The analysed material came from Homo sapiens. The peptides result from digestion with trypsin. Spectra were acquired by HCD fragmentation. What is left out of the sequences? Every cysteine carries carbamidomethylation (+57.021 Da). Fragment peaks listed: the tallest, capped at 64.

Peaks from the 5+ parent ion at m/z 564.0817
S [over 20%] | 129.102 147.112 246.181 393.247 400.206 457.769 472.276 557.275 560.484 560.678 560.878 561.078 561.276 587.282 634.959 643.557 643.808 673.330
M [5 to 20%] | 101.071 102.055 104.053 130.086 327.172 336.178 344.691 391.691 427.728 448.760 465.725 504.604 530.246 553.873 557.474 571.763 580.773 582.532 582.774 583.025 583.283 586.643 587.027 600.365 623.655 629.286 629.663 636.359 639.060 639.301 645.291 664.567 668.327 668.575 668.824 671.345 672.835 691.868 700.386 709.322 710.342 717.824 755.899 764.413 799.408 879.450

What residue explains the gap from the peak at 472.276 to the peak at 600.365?
That is a gap of 128.089, so it matches lysine (K) (residue mass 128.095).

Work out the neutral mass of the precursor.
With 1.00728 as the proton mass, (m/z − 1.00728) × 5 = 2815.372 Da.

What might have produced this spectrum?
  RKQEEQMETEQQNKDEGKKPEVK 99%

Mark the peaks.
101.07 is imm(Q) | 102.06 is imm(E) | 104.05 is imm(M) | 129.10 is y1-H2O | 130.09 is y1-NH3 | 147.11 is y1 | 246.18 is y2 | 327.17 is b5-H2O++ | 336.18 is b5++ | 391.69 is b6-NH3++ | 393.25 is y7++ | 400.21 is b6++ | 448.76 is y8-H2O++ | 457.77 is y8++ | 465.73 is b7++ | 472.28 is y4 | 530.25 is b8++ | 560.48 is prec-H2O^5 | 560.68 is prec-NH3^5 | 560.88 is prec-NH3^5 isotope | 561.08 is prec-NH3^5 2nd isotope | 561.28 is prec-NH3^5 3rd isotope | 571.76 is b9-H2O++ | 580.77 is b9++ | 586.64 is y15+++ | 600.37 is y5 | 634.96 is b15+++ | 636.36 is y11++ | 645.29 is b10++ | 671.35 is b5 | 673.33 is y17+++ | 691.87 is y12-NH3++ | 700.39 is y12++ | 709.32 is b11++ | 755.90 is y13-NH3++ | 764.41 is y13++ | 799.41 is b6 | 879.45 is y15++

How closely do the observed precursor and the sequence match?
The computed m/z is 564.0827; the error is therefore -1.7 ppm.

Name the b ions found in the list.
b5, b6, b7, b8, b9, b10, b11 and b15.

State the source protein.
PC4 and SFRS1-interacting protein (PSIP1, O75475), residues 316 to 338.